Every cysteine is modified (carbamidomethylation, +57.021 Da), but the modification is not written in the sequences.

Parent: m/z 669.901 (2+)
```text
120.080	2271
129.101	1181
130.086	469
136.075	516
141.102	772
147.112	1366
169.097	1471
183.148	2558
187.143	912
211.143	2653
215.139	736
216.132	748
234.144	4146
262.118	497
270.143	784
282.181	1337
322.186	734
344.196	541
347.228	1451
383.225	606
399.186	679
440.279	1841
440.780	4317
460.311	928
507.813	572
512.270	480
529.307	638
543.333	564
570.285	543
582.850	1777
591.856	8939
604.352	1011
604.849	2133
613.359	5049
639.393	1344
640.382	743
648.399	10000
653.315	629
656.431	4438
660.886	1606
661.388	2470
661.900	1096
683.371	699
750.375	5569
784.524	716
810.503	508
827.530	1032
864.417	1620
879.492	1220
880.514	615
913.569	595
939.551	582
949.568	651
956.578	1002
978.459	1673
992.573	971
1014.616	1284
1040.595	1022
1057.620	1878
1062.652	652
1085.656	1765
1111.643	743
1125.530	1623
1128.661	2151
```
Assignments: 147.11 (y1 +K) | 234.14 (y2 +S) | 347.23 (y3 +L) | 460.31 (y4 +L) | 656.43 (y6 +PV) | 827.53 (y7 +K(carb)) | 956.58 (y8 +E) | 1057.62 (y9 +T) | 1128.66 (y10 +A) | 613.36 (y11^2+ +P) | 211.14 (b2 +LP) | 282.18 (b3 +A) | 383.23 (b4 +T) | 512.27 (b5 +E) | 683.37 (b6 +K(carb)) | 879.49 (b8 +PV) | 992.57 (b9 +L) | 129.10 (y1-H2O) | 130.09 (y1-NH3) | 216.13 (y2-H2O) | 810.50 (y7-NH3) | 939.55 (y8-NH3) | 1040.60 (y9-NH3) | 604.35 (y11-H2O^2+) | 604.85 (y11-NH3^2+) | 183.15 (a2) | 661.39 (precursor-NH3^2+) | 141.10 (internal PA-CO) | 169.10 (internal PA) | 270.14 (internal PAT) | 399.19 (internal PATE) | 570.29 (internal PATEK(carb))
Putative peptide: LPATEK(carb)PVLLSK
Certainty: 0.90
Could also be: none
Mods: carbamylation on K6
Theoretical neutral mass: 1337.7919 Da
Matched intensity: 46%
Backbone bonds with an ion: 10 of 11
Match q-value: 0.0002
Organism: Homo sapiens
Neutral mass: 1337.787 Da
Order taken from the database: P7-V8

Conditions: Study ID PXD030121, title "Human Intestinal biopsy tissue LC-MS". Taxonomy: Homo sapiens. Conditions of this sample: material: colon biopsy tissue; clinical group: severe ulcerative colitis; treatment: none (no infliximab history). Proteins were cut into peptides with trypsin. Measured on Orbitrap Exploris 480 (HCD).